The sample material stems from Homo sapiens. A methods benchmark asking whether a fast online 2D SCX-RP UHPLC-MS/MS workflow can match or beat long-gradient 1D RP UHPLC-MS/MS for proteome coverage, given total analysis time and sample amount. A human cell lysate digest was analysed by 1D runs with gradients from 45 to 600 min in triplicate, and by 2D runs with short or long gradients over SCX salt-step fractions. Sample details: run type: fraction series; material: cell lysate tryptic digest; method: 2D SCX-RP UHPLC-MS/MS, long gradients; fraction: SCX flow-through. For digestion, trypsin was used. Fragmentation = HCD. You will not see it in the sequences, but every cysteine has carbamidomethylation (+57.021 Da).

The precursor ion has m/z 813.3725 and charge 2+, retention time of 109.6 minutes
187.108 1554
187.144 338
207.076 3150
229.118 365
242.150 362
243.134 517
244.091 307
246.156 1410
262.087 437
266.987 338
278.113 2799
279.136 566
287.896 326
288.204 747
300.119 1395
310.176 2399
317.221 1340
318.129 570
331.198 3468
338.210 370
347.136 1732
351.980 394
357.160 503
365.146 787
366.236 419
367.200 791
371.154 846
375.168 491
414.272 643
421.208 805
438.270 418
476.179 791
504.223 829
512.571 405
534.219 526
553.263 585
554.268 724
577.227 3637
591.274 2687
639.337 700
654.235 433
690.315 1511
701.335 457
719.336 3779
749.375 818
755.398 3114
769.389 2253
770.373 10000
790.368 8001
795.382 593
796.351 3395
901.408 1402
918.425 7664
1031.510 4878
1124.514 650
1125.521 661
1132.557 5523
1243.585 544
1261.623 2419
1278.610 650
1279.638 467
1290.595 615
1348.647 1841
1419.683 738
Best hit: [+43.0058]-YASETLQAQSEEAR
Certainty: 99%
Formula: C66H104N20O28
Theoretical neutral mass: 1624.7329 Da
Backbone bonds with an ion: 10 of 13
Protein match: Pre-mRNA-splicing factor ISY1 homolog (ISY1, Q9ULR0)
Measured neutral mass: 1624.730 Da
Stretches of unproven order: S10-E12, A13-R14
Ion assignments:
  207.08 b(1)
  242.15 int. LQ
  246.16 y(2)
  278.11 b(2)
  300.12 int. SET-18
  318.13 int. SET
  347.14 b(3)-18
  365.15 b(3)
  476.18 b(4)-18
  577.23 b(5)-18
  591.27 y(5)
  690.32 b(6)-18
  719.34 y(6)
  790.37 y(7)
  901.41 y(8)-17
  918.43 y(8)
  1031.51 y(9)
  1132.56 y(10)
  1243.59 y(11)-18
  1348.65 y(12)
  1419.68 y(13)